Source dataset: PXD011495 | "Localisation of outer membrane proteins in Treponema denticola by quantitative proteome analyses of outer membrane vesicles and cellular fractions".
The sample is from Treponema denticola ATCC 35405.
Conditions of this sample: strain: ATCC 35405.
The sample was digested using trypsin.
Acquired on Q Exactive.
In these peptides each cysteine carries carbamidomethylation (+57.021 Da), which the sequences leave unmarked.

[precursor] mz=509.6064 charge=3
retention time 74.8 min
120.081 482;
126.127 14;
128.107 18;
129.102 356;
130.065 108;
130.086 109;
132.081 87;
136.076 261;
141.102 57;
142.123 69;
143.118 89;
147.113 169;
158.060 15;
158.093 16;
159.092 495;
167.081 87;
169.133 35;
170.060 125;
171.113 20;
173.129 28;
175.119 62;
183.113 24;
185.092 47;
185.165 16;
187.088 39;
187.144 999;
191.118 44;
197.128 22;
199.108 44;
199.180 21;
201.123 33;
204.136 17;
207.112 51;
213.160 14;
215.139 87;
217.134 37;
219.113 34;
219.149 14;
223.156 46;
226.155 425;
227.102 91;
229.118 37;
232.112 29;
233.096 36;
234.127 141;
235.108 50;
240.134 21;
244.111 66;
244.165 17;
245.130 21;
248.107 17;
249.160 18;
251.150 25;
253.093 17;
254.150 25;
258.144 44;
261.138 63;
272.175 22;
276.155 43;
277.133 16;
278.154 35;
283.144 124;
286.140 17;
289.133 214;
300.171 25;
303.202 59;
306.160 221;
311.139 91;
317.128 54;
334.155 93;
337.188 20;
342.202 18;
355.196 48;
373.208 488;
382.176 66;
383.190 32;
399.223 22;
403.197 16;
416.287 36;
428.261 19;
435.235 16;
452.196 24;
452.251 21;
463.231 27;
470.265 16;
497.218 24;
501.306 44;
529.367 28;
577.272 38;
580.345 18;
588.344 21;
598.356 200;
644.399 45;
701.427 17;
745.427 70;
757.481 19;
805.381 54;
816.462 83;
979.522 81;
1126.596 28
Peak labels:
120.081: imm. F
129.102: y1-H2O
130.086: y1-NH3
136.076: imm. Y
147.113: y1
159.092: imm. W
187.144: a2
191.118: internal AF-CO
197.128: b2-H2O
199.108: internal PE-CO
207.112: internal YA-CO
215.139: b2
217.134: internal FP-CO
219.113: internal AF
226.155: internal PK
227.102: internal PE
235.108: internal YA
245.130: internal FP
258.144: y2-H2O
272.175: internal LW-CO
276.155: y2
283.144: internal FY-CO
300.171: internal LW
306.160: internal WF-CO
311.139: internal FY
334.155: internal WF
355.196: y3-H2O
373.208: y3
382.176: internal FYA
452.251: internal PKPE
497.218: internal WFY
501.306: y4
580.345: y5-H2O
598.356: y5
745.427: y6
816.462: y7
979.522: y8
1126.596: y9
Call: TLWFYAFPKPEK
Estimated confidence: 99%
PTMs: none
Molecular formula: C78H107N15O17
Calculated monoisotopic mass: 1525.7969 Da
Backbone bonds with an ion: 10 of 11
Protein: Lipoprotein (TDE_0139, Q73RF0)
Location: 188-199
Precursor neutral mass: 1525.797 Da